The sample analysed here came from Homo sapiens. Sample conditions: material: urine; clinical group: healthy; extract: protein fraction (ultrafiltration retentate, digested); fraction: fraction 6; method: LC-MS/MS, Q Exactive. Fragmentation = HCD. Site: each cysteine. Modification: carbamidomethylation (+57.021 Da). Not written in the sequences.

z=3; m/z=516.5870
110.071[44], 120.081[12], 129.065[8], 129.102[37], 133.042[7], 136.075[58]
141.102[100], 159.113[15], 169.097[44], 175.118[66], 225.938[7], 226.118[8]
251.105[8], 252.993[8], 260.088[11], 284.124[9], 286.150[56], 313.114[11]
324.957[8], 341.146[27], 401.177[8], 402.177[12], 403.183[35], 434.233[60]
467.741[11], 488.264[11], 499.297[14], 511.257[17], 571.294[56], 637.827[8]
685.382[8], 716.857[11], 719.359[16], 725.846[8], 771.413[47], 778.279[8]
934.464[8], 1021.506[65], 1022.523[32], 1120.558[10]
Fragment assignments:
y1	175.118
y4	434.233
y5	571.294
y5(2+)	286.150
y7	771.413
y8	934.464
y8(2+)	467.741
y9	1021.506
y9(2+)	511.257
y10	1120.558
y14(2+)	725.846
b2	169.097
b3	226.118
b4	341.146
y14-18(2+)	716.857
a2	141.102
int. AG	129.065
int. SY	251.105
int. GDS	260.088
immonium H	110.071
immonium Y	136.075
What it could be:
* PAGDSVSYSIHSTAR: confident
PTMs: none
Bonds covered: 11 of 14
Taxon: Homo sapiens
Precursor neutral mass: 1546.739 Da
Stretches of unproven order: S9-I10, S12-A14